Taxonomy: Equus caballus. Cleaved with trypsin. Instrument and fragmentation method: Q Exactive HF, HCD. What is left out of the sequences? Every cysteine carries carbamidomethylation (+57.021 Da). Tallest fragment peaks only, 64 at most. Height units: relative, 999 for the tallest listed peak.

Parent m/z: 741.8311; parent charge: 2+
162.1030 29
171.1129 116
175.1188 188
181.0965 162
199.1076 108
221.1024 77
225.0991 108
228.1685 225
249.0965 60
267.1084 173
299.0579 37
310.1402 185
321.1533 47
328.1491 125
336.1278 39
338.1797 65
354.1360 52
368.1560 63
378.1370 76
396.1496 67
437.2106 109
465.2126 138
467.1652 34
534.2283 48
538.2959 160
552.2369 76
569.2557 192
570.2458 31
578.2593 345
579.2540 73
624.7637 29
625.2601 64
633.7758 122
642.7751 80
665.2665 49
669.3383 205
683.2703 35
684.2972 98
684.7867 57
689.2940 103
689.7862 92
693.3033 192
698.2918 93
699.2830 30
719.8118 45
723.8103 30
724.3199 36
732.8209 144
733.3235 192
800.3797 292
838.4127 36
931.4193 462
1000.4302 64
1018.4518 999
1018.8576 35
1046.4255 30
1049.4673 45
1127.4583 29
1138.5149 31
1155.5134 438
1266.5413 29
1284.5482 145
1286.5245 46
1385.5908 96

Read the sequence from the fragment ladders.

The neutral mass of the precursor (m/z 741.8311, 2+) is 1481.648 Da.

Beginning at water plus a proton (19.018), read the y ions from the C-terminus:
y1 175.1188: +156.1010 = R
y2 338.1797: +163.0609 = Y
y4 538.2959: +200.1162 = a gap, perhaps L/I + S, or T + V
y5 669.3383: +131.0424 = M
y6 800.3797: +131.0414 = M
y7 931.4193: +131.0396 = M
y8 1018.4518: +87.0325 = S
y9 1155.5134: +137.0616 = H
y10 1284.5482: +129.0348 = E
y11 1385.5908: +101.0426 = T
MH+ exceeds the last y ion by 97.06, corresponding to P

b ladder (N-terminus first), start = proton (1.007):
b2 199.1076: +198.1003 = a gap, perhaps P + T
b3 328.1491: +129.0415 = E
b4 465.2126: +137.0635 = H
b5 552.2369: +87.0243 = S
b6 683.2703: +131.0334 = M

The steps fix PTEHSMMM(200.1162 Da)YR, where a mass stands for residues that they leave open.

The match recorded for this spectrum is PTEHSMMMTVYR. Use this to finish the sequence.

200.1162 Da is TV, whose residues add up to 200.116.
Its calculated mass is 1481.647 Da, and the precursor gives 1481.648.

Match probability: 99%
Peak annotations: a2 (171.1129), y1 (175.1188), b2-H2O (181.0965), b2 (199.1076), internal-HS (225.0991), internal-EH-H2O (249.0965), internal-EH (267.1084), b3-H2O (310.1402), y2-NH3 (321.1533), b3 (328.1491), y2 (338.1797), internal-TEH (368.1560), a4 (437.2106), b4 (465.2126), b5-H2O (534.2283), y4 (538.2959), b5 (552.2369), y9-H2O++ (569.2557), y9++ (578.2593), y10-H2O++ (633.7758), y10++ (642.7751), b6-H2O (665.2665), y5 (669.3383), b6 (683.2703), y11-H2O++ (684.2972), y11-NH3++ (684.7867), y11++ (693.3033), prec-H2O++ (732.8209), prec-NH3++ (733.3235), y6 (800.3797), y7 (931.4193), y8-H2O (1000.4302), y8 (1018.4518), b9 (1046.4255), b10-H2O (1127.4583), y9 (1155.5134), y10-H2O (1266.5413), y10 (1284.5482), y11 (1385.5908)